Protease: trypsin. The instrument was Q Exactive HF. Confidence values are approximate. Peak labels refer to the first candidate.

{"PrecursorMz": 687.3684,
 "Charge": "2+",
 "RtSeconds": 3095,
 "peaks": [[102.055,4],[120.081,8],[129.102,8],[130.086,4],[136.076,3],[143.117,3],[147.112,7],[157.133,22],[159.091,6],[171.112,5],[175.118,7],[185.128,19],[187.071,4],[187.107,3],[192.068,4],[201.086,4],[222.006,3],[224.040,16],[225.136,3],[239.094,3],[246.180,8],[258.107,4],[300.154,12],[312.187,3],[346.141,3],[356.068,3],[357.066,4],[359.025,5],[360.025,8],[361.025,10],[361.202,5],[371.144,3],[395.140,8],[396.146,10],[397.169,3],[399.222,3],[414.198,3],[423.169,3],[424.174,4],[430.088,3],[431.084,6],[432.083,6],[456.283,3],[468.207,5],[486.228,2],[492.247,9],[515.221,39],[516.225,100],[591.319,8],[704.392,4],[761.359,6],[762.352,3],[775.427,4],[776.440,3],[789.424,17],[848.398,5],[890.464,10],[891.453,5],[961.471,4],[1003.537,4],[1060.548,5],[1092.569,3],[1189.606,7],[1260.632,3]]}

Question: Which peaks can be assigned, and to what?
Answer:
y1	147.11
y2	246.18
y3	361.20
y4	492.25
y5	591.32
y6	704.39
y7	775.43
y8	890.46
y9	1003.54
y10	1060.55
y11	1189.61
y12	1260.63
b2	185.13
y1-18	129.10
y1-17	130.09
a2	157.13
int(AEG)	258.11
int(EGL)	300.15
int(VMD)	346.14
int(DALV)	399.22
immonium E	102.06

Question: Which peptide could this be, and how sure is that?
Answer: LAEGLDALVMDVK
Assignment confidence: very high